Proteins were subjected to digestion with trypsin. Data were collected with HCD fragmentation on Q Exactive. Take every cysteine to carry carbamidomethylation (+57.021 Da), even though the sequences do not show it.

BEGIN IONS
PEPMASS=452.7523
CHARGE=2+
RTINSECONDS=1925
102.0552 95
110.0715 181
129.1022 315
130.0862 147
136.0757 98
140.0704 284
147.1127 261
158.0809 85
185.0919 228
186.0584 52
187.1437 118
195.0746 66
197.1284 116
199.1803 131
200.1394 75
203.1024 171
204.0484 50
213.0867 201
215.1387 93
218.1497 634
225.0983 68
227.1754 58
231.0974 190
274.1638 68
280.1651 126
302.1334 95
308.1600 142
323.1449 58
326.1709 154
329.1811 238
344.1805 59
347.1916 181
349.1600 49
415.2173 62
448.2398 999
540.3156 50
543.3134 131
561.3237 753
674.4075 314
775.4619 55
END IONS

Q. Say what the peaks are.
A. y4+ (448.2398) | y5+ (561.3237) | y2+ (218.1497) | y1-H2O+ (129.1022) | y6+ (674.4075) | y1+ (147.1127) | y3-H2O+ (329.1811) | b2-H2O+ (213.0867) | b2+ (231.0974) | y3+ (347.1916) | a2+ (203.1024) | b3-H2O+ (326.1709) | y1-NH3+ (130.0862) | y5-H2O+ (543.3134) | int(LL-CO) (199.1803) | int(TL-CO) (187.1437) | int(TL-H2O) (197.1284) | int(TEA) (302.1334) | a1+ (102.0552) | int(TL) (215.1387) | y2-H2O+ (200.1394) | int(LTEA) (415.2173) | b3+ (344.1805) | int(LL) (227.1754) | y7+ (775.4619)

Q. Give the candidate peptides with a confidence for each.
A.
- ETLLTEAK, almost certain, 99%

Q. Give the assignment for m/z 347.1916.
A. For m/z 347.1916, the assignment is y3+: the last 3 residues (EAK), charge 1+.

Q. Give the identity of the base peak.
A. Assignment for m/z 448.2398: y4+, i.e. the last 4 residues (TEAK), charge 1+.

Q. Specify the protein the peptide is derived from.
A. Cell cycle progression protein 1 (CCPG1, Q9ULG6), residues 373 to 380.